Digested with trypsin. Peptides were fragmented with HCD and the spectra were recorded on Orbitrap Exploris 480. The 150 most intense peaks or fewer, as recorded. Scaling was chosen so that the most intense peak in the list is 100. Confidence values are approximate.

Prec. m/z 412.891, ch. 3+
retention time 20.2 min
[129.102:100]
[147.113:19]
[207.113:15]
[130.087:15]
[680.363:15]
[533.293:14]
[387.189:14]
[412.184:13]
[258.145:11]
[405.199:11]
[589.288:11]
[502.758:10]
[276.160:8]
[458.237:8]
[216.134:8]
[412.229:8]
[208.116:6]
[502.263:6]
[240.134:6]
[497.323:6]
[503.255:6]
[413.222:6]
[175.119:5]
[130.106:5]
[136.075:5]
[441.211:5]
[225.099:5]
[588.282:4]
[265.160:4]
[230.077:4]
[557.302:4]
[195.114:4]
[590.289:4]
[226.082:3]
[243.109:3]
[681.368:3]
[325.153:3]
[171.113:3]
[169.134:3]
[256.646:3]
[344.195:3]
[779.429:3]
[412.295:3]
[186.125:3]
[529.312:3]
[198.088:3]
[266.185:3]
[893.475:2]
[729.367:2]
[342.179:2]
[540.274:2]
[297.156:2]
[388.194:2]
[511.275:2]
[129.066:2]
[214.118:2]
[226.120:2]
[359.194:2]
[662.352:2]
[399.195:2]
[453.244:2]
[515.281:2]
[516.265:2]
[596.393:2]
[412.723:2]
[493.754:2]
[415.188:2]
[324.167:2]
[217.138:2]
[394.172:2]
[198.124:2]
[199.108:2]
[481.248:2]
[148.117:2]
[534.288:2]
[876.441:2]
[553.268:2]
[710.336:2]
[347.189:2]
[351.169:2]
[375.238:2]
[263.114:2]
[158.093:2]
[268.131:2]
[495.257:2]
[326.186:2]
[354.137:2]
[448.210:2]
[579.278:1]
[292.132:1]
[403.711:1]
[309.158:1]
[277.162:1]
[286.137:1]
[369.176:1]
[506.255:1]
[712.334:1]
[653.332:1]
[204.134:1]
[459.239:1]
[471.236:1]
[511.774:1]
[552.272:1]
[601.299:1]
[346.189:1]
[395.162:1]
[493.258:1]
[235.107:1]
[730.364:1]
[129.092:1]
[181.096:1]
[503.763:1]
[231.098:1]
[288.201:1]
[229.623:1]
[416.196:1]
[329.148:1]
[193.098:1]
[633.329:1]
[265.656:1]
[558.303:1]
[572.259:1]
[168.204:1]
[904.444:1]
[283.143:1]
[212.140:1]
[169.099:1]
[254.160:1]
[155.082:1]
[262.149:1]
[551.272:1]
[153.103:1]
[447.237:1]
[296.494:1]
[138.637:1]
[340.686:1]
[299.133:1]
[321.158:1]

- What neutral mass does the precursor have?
  The neutral mass is 1235.651 Da, from (m/z − 1.00728) × 3.

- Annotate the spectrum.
  y1 147.11
y2 276.16
y3 405.20
y4 533.29
y5 680.36
y5 2+ 340.69
y6 779.43
y7 893.48
y7 2+ 447.24
y8 2+ 511.28
b2 216.13
b3 344.20
b4 458.24
b4 2+ 229.62
b5 557.30
y1-H2O 129.10
y1-NH3 130.09
y2-H2O 258.15
y3-H2O 387.19
y4-H2O 515.28
y4-NH3 516.27
y5-H2O 662.35
y7-NH3 876.44
y8-H2O 2+ 502.26
y8-NH3 2+ 502.76
b2-H2O 198.12
b2-NH3 199.11
b3-H2O 326.19
b4-NH3 441.21
b5-NH3 540.27
a5 529.31
int. QNV 342.18
int. VFK 375.24
y1-H2O M+1 130.11
y1 M+1 148.12
b2 M+1 217.14
y2 M+1 277.16
y3-H2O M+1 388.19
b4 M+1 459.24
y8-NH3 2+ M+1 503.26
y8 2+ M+1 511.77
b5 M+1 558.30
y5 M+1 681.37

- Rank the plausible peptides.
  SKQNVFKEEK [0.99]